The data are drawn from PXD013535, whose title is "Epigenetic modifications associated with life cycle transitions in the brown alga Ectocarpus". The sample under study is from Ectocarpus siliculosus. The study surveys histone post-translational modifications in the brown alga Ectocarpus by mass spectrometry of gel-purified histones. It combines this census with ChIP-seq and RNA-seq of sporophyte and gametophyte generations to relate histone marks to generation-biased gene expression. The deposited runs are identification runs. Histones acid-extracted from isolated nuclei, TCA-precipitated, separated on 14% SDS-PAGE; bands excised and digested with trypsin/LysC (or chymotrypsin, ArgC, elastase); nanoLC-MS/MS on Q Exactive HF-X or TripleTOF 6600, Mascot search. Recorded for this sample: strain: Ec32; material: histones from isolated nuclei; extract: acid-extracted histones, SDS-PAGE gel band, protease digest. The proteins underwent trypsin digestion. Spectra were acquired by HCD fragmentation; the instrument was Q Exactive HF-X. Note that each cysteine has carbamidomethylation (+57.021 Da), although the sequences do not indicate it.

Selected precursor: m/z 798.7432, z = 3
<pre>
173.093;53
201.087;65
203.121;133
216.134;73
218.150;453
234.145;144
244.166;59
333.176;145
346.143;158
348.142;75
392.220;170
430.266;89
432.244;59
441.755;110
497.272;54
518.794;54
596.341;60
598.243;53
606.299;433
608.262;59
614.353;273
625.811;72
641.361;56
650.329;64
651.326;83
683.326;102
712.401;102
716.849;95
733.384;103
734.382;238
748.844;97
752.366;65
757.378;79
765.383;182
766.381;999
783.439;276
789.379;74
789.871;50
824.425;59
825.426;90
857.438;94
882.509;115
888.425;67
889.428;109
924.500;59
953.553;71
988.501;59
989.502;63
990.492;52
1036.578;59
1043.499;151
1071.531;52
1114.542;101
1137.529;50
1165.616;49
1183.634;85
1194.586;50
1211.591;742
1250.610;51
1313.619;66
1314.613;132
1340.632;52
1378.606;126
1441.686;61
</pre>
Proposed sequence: ASKPSVAAAVATEPAGENEPSPVSK
Est. probability: 0.99
Mods: none; Mass error: +0.1 ppm; Explained intensity: 44%; Bonds covered: 13 of 24; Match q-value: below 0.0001; Protein: Uncharacterized protein (Esi_0255_0013, D7FTP6); Location: 424-448; Taxon: Ectocarpus siliculosus; Residues the ladder does not order: A1-A7, G16-E17, N18-E19, P20-S21, P22-V23, S24-K25
Fragment annotation:
| m/z | ion |
|---|---|
| 173.093 | internal-AT |
| 216.134 | y2-H2O |
| 234.145 | y2 |
| 392.220 | b9^2 |
| 430.266 | y4 |
| 441.755 | b10^2 |
| 497.272 | internal-PSVAAA |
| 518.794 | b12-H2O^2 |
| 596.341 | y6-H2O |
| 598.243 | internal-PAGENE |
| 606.299 | y12^2 |
| 614.353 | y6 |
| 641.361 | b7 |
| 712.401 | b8 |
| 783.439 | b9 |
| 857.438 | y8 |
| 882.509 | b10 |
| 953.553 | b11 |
| 1036.578 | b12-H2O |
| 1043.499 | y10 |
| 1114.542 | y11 |
| 1165.616 | b13-H2O |
| 1183.634 | b13 |
| 1211.591 | y12 |
| 1340.632 | y13 |
| 1441.686 | y14 |